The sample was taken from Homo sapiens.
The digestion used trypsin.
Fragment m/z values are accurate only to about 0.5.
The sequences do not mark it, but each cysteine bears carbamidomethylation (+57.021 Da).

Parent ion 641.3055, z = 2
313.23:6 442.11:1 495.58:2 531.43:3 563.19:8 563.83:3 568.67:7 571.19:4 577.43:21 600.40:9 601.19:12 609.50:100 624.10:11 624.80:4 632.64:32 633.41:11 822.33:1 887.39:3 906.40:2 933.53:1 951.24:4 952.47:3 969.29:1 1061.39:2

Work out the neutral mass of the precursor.
1280.596 Da, where the mass equals 2 times (m/z − 1.00728).

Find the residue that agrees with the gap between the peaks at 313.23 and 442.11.
The distance between the peaks is 128.88, which fits the residue mass of glutamate (E), 129.04.

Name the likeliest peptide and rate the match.
RREEEM[Oxidation]M[Oxidation]IR
P(correct): 99%

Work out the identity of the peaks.
b2 at 313.23 | b3 at 442.11 | y8^2+ at 563.19 | b4 at 571.19 | p-H2O^2+ at 632.64 | y6-H2O at 822.33 | y7-H2O at 951.24

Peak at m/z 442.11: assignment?
For m/z 442.11, the assignment is b3: the first 3 residues (RRE), charge 1+.

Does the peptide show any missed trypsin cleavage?
Number missed: 2, directly after R1 and R2.